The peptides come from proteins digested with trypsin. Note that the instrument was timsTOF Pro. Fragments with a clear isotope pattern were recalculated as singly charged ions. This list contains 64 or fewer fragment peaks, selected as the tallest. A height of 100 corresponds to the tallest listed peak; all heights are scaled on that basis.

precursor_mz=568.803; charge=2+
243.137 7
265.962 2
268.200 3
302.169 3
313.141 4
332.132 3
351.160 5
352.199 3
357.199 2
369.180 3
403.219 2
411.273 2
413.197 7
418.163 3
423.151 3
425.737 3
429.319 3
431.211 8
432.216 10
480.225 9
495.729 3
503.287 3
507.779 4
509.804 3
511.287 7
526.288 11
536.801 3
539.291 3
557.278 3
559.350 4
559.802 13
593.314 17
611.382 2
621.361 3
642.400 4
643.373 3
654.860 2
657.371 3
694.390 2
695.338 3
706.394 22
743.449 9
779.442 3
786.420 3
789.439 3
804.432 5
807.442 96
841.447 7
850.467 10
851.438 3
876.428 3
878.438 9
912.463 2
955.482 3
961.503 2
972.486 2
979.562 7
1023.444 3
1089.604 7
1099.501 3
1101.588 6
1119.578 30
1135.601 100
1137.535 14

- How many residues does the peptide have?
  Number of residues: 8.

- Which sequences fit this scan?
  DK[+86.0368]TIIM[+15.9949]WK
Assignment confidence: 90%
Alternatives: none

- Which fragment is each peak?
  302.169 (a2) | 313.141 (b2-17) | 403.219 (a3) | 413.197 (b3-18) | 431.211 (b3) | 480.225 (y3) | 511.287 (y7^2+) | 526.288 (b4-18) | 536.801 (parent-64^2+) | 559.802 (parent-18^2+) | 593.314 (y4) | 642.400 (y5-64) | 657.371 (b5) | 706.394 (y5) | 786.420 (b6-18) | 789.439 (y6-18) | 804.432 (b6) | 807.442 (y6) | 972.486 (b7-18)

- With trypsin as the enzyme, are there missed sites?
  No missed cleavages.

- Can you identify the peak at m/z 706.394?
  The ion y5 accounts for m/z 706.394: the last 5 residues (IIMWK), charge 1+.